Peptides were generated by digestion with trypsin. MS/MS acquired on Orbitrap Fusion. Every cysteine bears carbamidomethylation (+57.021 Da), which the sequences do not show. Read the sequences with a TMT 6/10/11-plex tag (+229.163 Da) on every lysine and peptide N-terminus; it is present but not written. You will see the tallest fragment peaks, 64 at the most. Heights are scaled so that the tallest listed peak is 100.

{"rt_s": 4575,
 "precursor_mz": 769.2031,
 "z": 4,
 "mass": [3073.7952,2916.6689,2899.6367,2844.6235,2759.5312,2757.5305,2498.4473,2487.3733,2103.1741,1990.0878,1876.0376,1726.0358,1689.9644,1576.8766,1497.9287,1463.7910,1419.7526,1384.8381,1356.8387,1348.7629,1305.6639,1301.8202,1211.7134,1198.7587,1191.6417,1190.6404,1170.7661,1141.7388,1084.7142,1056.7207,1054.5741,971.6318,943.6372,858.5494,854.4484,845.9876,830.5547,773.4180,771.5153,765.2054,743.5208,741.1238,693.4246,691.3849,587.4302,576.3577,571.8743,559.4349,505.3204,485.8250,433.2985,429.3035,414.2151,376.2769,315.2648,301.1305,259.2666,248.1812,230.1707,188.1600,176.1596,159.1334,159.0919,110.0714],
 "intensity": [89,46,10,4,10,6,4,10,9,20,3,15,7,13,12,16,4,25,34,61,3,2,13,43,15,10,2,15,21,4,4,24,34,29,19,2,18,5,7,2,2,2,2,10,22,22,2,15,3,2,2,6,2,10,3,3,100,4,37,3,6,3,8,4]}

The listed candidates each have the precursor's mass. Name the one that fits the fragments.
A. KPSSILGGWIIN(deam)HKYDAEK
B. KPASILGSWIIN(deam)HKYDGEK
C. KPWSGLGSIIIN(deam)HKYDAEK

A: KPSSILGGWIIN(deam)HKYDAEK. Matched b and y fragment ions: 25 for A, 4 for B and 16 for C.

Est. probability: 0.99
Fragment matches:
m/z 376.2769: y_1
m/z 505.3204: y_2
m/z 576.3577: y_3
m/z 691.3849: y_4
m/z 854.4484: y_5
m/z 1211.7134: y_6
m/z 1348.7629: y_7
m/z 1463.7910: y_8
m/z 1576.8766: y_9
m/z 1689.9644: y_10
m/z 1876.0376: y_11
m/z 1990.0878: y_13
m/z 2103.1741: y_14
m/z 2487.3733: y_18
m/z 587.4302: b_1
m/z 771.5153: b_3
m/z 858.5494: b_4
m/z 971.6318: b_5
m/z 1084.7142: b_6
m/z 1141.7388: b_7
m/z 1198.7587: b_8
m/z 1384.8381: b_9
m/z 1497.9287: b_10
m/z 1726.0358: b_12
m/z 2498.4473: b_16
m/z 559.4349: a_1
m/z 743.5208: a_3
m/z 830.5547: a_4
m/z 943.6372: a_5
m/z 1056.7207: a_6
m/z 1170.7661: a_8
m/z 1356.8387: a_9
m/z 3073.7952: p
m/z 301.1305: internal GGW
m/z 414.2151: internal LGGW
m/z 773.4180: internal N(deam)HKY
m/z 110.0714: immonium H
m/z 159.0919: immonium W
m/z 230.1707: intact tag